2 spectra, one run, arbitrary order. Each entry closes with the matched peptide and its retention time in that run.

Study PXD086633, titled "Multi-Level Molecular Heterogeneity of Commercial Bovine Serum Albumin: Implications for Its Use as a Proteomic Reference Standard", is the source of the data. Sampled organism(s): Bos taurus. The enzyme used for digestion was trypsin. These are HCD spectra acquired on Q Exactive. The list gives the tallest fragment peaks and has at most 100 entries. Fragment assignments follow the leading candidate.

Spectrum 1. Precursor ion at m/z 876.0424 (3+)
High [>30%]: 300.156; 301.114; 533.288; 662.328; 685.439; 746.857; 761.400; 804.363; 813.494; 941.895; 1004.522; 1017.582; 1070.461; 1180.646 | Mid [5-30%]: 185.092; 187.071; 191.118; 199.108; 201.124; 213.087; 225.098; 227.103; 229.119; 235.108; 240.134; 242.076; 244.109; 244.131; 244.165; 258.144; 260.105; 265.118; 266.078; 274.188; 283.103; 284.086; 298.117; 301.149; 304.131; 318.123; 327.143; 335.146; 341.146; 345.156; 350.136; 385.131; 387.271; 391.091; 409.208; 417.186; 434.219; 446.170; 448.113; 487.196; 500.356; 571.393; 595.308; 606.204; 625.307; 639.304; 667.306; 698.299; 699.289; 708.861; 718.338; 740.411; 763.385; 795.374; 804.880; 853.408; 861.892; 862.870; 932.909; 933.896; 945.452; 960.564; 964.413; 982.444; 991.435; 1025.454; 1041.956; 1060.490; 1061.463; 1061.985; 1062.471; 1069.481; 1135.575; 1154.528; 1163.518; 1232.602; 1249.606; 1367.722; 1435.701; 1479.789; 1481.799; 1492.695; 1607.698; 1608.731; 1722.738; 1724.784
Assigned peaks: GE internal = 187.071, TV internal = 201.124, VE internal = 229.119, GTV-H2O internal = 240.134, WG internal = 244.109, KD internal = 244.131, GTV internal = 258.144, VC(+57.02) internal = 260.105, b3-H2O = 283.103, b3-NH3 = 284.086, b3 = 301.114, y2-NH3 = 318.123, WGT-H2O internal = 327.143, y2 = 335.146, WGT internal = 345.156, C(+57.02)DN(+0.98) internal = 391.091, y3-NH3 = 417.186, y3 = 434.219, C(+57.02)DN(+0.98)G internal = 448.113, b4 = 487.196, y4 = 533.288, y10^2 = 625.307, y5 = 662.328, y11^2 = 718.338, y12^2 = 746.857, y6 = 761.400, y13-H2O^2 = 795.374, y13^2 = 804.363, y14^2 = 861.892, y15-H2O^2 = 932.909, y15^2 = 941.895, y16-H2O^2 = 982.444, y16^2 = 991.435, y8 = 1004.522, y17^2 = 1041.956, y18-H2O^2 = 1061.463, y18^2 = 1070.461, y9 = 1135.575, y19^2 = 1163.518, y10 = 1249.606, y11 = 1435.701, y12 = 1492.695, y14 = 1722.738
Candidates: {"NGEWGTVC(+57.02)DN(+0.98)GWNMKDVEVVC(+57.02)R": "99%"}
RT: 49.9 min

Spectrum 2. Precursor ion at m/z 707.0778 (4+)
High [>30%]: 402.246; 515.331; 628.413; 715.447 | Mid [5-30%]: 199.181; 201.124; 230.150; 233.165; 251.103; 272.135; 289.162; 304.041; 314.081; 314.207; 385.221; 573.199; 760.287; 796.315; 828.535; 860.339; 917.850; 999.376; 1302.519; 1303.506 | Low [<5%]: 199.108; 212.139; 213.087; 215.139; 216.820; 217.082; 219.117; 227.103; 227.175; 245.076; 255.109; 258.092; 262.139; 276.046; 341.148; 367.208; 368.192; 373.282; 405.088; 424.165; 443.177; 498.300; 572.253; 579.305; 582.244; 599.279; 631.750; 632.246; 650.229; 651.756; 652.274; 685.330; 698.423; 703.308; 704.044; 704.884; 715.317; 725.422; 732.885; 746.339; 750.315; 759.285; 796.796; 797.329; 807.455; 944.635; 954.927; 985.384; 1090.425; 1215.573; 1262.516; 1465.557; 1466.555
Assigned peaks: PE-CO internal = 199.108, LI-CO internal = 199.181, LS internal = 201.124, TK-H2O internal = 212.139, ES internal = 217.082, PE internal = 227.103, LI internal = 227.175, TK internal = 230.150, ED internal = 245.076, b4-H2O^2 = 258.092, y2-NH3 = 272.135, a2 = 276.046, y2 = 289.162, b2 = 304.041, LSL internal = 314.207, y3-NH3 = 385.221, y3 = 402.246, b3 = 405.088, PESE internal = 443.177, y4-NH3 = 498.300, y4 = 515.331, PC(+57.02)AED internal = 573.199, PESER internal = 599.279, y5 = 628.413, b10^2 = 631.750, y6-NH3 = 698.423, y6 = 715.447, b6 = 759.285, b12^2 = 760.287, y7 = 828.535, b14^2 = 860.339, b15^2 = 917.850, b16^2 = 999.376, b18-H2O^2 = 1090.425, b10 = 1262.516
Candidates: {"C(+39.99)C(+57.02)TKPESERMPC(+57.02)AEDYLSLILNR": "90%"}
RT: 56.8 min